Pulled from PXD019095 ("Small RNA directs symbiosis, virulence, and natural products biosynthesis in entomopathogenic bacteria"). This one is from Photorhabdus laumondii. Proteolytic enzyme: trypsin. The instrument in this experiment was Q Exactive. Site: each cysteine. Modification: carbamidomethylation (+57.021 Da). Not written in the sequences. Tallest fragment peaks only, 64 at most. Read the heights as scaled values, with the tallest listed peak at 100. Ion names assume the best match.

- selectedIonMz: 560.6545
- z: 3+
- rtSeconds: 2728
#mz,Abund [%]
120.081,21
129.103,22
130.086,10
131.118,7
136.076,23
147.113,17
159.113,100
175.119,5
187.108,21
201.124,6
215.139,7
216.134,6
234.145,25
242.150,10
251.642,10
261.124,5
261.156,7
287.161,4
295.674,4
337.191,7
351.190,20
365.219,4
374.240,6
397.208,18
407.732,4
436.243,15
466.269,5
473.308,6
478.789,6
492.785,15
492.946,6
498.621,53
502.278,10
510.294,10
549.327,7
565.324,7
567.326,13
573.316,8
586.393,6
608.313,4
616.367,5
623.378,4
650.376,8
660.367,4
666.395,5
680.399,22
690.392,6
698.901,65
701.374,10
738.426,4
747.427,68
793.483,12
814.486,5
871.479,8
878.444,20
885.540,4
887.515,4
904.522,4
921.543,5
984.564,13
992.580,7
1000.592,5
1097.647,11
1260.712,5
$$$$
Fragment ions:
mz,ion
147.113,y1 +K
234.145,y2 +S
397.208,y3 +Y
510.294,y4 +L
623.378,y5 +L
680.399,y6 +G
793.483,y7 +I
921.543,y8 +Q
992.580,y9 +A
565.324,y10++ +H
650.376,y12++ +GL
698.901,y13++ +P
466.269,y13+++
747.427,y14++ +P
498.621,y14+++
187.108,b2 +SV
129.103,y1-H2O
130.086,y1-NH3
216.134,y2-H2O
904.522,y8-NH3
690.392,y13-NH3++
738.426,y14-H2O++
159.113,a2
242.150,internal QI
365.219,internal PPGL
502.278,internal PPGLH
573.316,internal PPGLHA
136.076,immonium Y
Candidate: SVPPGLHAQIGLLYSK, probability 99%
Molecular formula: C78H126N20O21; Protein's organism: Photorhabdus laumondii; Precursor neutral mass: 1678.942 Da; Residues the ladder does not order: S1-V2, G5-L6